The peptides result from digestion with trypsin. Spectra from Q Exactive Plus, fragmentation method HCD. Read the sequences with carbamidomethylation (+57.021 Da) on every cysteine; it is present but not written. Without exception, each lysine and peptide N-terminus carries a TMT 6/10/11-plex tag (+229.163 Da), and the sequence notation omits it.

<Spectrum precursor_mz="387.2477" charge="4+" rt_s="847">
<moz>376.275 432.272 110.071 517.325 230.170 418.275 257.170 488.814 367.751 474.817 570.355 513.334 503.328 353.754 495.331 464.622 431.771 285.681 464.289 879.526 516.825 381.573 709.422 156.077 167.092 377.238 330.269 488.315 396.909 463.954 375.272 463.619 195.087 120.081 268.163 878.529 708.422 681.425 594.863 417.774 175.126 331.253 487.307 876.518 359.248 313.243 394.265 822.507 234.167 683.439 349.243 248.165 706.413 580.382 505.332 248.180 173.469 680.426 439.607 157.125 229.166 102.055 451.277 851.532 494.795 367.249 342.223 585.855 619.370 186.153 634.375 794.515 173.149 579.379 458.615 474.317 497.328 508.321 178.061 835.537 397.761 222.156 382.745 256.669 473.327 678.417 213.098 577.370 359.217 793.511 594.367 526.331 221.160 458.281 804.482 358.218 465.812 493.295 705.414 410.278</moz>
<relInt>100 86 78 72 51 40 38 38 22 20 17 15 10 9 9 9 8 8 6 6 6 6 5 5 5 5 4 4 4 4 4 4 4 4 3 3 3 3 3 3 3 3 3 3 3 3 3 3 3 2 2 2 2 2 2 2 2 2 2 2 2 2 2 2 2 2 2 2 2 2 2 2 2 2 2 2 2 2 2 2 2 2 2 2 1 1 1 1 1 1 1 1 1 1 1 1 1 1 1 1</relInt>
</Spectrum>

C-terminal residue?
Lysine (K)

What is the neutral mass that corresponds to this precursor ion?
1544.962 Da, which is the difference m/z − 1.00728 multiplied by 4.

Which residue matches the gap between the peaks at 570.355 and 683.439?
Observed difference: 113.084. Matching residue: leucine or isoleucine (L/I). Residue mass: 113.084.

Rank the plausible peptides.
FKELGHK [almost certain]

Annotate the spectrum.
mz,ion
102.055,immonium E
110.071,immonium H
120.081,immonium F
167.092,GH-CO internal
195.087,GH internal
230.170,tag ion
257.170,y2++
285.681,y3++
342.223,y4++
349.243,a1
359.248,y1-NH3
367.751,b2++
376.275,y1
377.238,b1
382.745,precursor-H2O++++
432.272,b3++
487.307,KE internal
488.814,b4++
508.321,b5-H2O++
513.334,y2
517.325,b5++
570.355,y3
585.855,b6++
683.439,y4
835.537,a3

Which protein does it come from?
Serine hydroxymethyltransferase (CTHT_0016310, G0S282, Chaetomium thermophilum), residues 341 to 347.

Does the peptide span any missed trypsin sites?
1 found, after K2.